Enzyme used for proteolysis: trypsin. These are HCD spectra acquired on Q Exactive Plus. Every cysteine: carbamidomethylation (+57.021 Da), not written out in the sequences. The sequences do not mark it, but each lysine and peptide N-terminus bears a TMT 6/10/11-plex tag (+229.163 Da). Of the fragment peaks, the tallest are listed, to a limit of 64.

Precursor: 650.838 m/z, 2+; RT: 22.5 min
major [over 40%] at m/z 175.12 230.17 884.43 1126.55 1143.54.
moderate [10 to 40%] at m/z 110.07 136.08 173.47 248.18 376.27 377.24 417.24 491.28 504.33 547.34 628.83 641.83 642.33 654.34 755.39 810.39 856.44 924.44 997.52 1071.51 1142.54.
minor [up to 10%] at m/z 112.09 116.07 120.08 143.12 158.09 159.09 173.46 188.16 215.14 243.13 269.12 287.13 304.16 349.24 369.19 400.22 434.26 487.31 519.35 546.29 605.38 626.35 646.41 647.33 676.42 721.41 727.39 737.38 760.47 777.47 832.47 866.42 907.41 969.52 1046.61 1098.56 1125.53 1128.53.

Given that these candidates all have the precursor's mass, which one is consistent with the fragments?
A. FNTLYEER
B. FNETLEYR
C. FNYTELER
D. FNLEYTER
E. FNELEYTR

The answer is FNYTELER, option C.

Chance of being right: 0.99
Matched peaks:
Imm-R-17	112.09
Imm-F	120.08
Imm-Y	136.08
y1-17	158.09
y1	175.12
int(EL-28)	215.14
intact tag	230.17
int(EL)	243.13
y2-17	287.13
y2	304.16
a1	349.24
b1	377.24
y3-17	400.22
y3	417.24
b2	491.28
y4	546.29
a3	626.35
precursor-18^2	641.83
precursor-17^2	642.33
y5	647.33
b3	654.34
a4	727.39
b4-18	737.38
b4	755.39
y6	810.39
a5	856.44
b5-18	866.42
b5	884.43
y7-17	907.41
y7	924.44
a6	969.52
b6	997.52
a7	1098.56
b7	1126.55